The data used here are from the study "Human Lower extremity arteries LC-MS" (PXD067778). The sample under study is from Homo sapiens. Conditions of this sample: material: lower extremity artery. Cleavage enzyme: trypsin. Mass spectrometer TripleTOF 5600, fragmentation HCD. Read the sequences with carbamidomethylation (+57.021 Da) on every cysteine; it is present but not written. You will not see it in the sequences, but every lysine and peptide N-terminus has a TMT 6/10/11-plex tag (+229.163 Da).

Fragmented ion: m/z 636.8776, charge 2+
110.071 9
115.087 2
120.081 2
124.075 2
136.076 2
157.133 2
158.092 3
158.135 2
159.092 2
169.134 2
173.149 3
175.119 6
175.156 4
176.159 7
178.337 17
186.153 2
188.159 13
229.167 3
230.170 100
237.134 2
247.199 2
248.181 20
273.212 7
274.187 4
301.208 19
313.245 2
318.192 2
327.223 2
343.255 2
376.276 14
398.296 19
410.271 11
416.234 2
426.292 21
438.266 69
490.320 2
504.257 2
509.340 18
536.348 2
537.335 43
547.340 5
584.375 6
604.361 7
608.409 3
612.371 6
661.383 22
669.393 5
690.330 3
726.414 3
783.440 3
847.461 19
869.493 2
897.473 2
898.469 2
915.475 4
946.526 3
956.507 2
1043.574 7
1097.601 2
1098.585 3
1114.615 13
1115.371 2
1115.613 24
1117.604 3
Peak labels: 159.092 W immonium, 230.170 intact tag, 327.223 b1, 376.276 y1, 398.296 a2, 426.292 b2, 490.320 y2, 547.340 y3, 584.375 a3, 604.361 y4, 612.371 b3, 661.383 y5, 669.393 b4, 726.414 b5, 783.440 b6, 847.461 y6, 897.473 b7, 946.526 y7
Plausible peptides:
* PVWGGGNK [0.99]
Mods: only the fixed ones
Calculated monoisotopic mass: 1271.7392 Da
Precursor mass error: +1.1 ppm
Bond coverage: 7 of 7
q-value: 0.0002
Protein match: Cysteine and glycine-rich protein 2 (CSRP2, Q16527)
Taxon: Homo sapiens
Precursor neutral mass: 1271.741 Da
Stretches of unproven order: none